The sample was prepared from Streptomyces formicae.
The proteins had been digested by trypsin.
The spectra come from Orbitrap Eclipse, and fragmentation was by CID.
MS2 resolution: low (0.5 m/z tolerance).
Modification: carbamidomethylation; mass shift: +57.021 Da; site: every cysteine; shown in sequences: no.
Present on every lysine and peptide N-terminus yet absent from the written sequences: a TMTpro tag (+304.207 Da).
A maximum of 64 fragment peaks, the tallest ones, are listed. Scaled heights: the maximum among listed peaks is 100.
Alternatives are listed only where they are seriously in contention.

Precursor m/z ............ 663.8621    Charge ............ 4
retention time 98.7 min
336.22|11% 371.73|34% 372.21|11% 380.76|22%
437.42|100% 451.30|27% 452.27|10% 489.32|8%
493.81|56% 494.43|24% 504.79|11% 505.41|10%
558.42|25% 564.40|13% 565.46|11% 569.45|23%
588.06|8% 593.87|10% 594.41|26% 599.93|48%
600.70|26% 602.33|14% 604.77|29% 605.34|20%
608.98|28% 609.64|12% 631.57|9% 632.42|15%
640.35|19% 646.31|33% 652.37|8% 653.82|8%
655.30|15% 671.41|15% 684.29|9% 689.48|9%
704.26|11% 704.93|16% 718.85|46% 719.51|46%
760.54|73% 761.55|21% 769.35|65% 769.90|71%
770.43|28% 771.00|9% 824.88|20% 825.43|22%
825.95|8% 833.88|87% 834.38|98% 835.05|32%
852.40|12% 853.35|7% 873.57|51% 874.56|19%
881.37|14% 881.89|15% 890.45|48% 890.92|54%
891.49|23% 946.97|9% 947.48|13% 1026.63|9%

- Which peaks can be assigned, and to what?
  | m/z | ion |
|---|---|
| 640.35 | y6 |
| 852.40 | y8 |
| 569.45 | y10^2 |
| 604.77 | y11^2 |
| 718.85 | y13^2 |
| 769.35 | y14^2 |
| 834.38 | y15^2 |
| 890.92 | y16^2 |
| 946.97 | y17^2 |
| 489.32 | b2 |
| 602.33 | b3 |
| 689.48 | b4 |
| 760.54 | b5 |
| 873.57 | b6 |
| 588.06 | y16-18^3 |
| 671.41 | b4-18 |
| 761.55 | b5 iso1 |
| 853.35 | y8 iso1 |
| 874.56 | b6 iso1 |

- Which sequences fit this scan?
  - LALSALLETIDAERPDEGAHAR, very high